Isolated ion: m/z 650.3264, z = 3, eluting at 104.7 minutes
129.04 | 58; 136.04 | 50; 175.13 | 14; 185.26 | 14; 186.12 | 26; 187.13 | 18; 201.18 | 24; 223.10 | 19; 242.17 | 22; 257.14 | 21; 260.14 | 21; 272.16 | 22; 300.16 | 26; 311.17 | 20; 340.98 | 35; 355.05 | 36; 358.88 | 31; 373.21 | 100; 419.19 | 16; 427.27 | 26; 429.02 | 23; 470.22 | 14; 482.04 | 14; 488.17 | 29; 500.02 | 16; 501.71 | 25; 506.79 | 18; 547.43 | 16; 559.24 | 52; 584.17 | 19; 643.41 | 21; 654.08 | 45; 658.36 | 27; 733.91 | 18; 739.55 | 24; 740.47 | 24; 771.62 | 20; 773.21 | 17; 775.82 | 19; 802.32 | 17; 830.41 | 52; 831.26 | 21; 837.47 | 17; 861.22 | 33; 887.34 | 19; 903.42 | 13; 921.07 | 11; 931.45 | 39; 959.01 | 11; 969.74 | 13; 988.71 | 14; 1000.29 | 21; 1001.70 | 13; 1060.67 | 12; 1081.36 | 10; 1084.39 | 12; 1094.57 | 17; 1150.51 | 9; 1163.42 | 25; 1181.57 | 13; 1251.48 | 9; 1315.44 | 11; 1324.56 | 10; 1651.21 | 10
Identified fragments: 175.13 is y1 +R, 373.21 is y3 +PT, 488.17 is y4 +D, 559.24 is y5 +A, 658.36 is y6 +V, 830.41 is y8 +GD, 931.45 is y9 +T, 1094.57 is y10 +Y, 1181.57 is y11 +S, 129.04 is b2 +AG, 186.12 is b3 +G, 584.17 is b7, 470.22 is y4-H2O, 419.19 is b10-H2O(2+), 257.14 is a4 or b6(2+), 837.47 is b18(2+) or b10-H2O, 136.04 is Imm-Y, 831.26 is y8 M+1
Rank 1: AGGVVEAAISYTGDVADPTR
Confidence: 99%
Modifications: none; Elemental formula: C83H133N23O31; Calculated monoisotopic mass: 1947.9538 Da; Mass error: +1.8 ppm; Matched intensity: 40%; Precursor neutral mass: 1947.957 Da; Order taken from the database: A1-G2, V4-A7, A8-I9, G13-D14, P18-T19

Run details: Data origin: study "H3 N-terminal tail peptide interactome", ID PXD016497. organism=Xenopus laevis. Recorded for this sample: material: egg extract; extract: biotinylated H3.3 N-terminal tail peptide pull-down, streptavidin beads. Protease: trypsin. Instrument and fragmentation method: Orbitrap Fusion, HCD. MS2 resolution: low (0.5 m/z tolerance).